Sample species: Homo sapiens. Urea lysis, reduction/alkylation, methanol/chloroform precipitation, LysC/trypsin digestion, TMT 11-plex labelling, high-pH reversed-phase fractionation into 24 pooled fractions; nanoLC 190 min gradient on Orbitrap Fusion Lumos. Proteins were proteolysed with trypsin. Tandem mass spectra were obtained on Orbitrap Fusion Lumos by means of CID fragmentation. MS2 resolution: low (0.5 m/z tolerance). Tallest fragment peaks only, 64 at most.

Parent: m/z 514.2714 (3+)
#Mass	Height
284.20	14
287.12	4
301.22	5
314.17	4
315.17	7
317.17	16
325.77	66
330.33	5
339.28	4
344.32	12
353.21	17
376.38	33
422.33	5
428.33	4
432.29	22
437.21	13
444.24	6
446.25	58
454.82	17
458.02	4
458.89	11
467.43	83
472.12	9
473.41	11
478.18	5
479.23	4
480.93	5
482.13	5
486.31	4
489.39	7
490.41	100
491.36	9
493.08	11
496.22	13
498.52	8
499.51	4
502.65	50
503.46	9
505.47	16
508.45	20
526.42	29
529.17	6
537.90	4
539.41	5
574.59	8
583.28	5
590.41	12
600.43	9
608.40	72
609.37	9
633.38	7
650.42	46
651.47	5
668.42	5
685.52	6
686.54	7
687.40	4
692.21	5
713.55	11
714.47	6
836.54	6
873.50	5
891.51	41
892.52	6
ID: [TMT6plex]-AYGSPWC[Carbamidomethyl]NK[TMT6plex]
Confidence in the match: high
Alternative assignments: none found
Modified residues: a TMT 6/10/11-plex tag on the N-terminus, carbamidomethylation on C7 and a TMT 6/10/11-plex tag on K9 | Formula: C64[13C]8H107N15[15N]2O18S | Calculated mass: 1539.7910 Da | Error: +0.9 ppm | Matched intensity: 65% | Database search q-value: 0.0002 | Source protein: CCR4-NOT transcription complex subunit 1 (CNOT1, A5YKK6) | Taxon: Homo sapiens | Residues the ladder does not order: G3-S4
Annotated peaks: 301.22 (b1) | 325.77 (y3(2+)) | 344.32 (b5-18(2+)) | 353.21 (b5(2+)) | 376.38 (y1) | 446.25 (b6(2+)) | 467.43 (y5(2+)) | 473.41 (y2-17) | 490.41 (y2) | 491.36 (y2+i) | 508.45 (parent-18(3+)) | 526.42 (b7(2+)) | 539.41 (y7(2+)) | 583.28 (b8(2+)) | 590.41 (b4-18) | 608.40 (b4) | 609.37 (b4+i) | 633.38 (y3-17) | 650.42 (y3) | 651.47 (y3+i) | 836.54 (y4) | 873.50 (b6-18) | 891.51 (b6) | 892.52 (b6+i)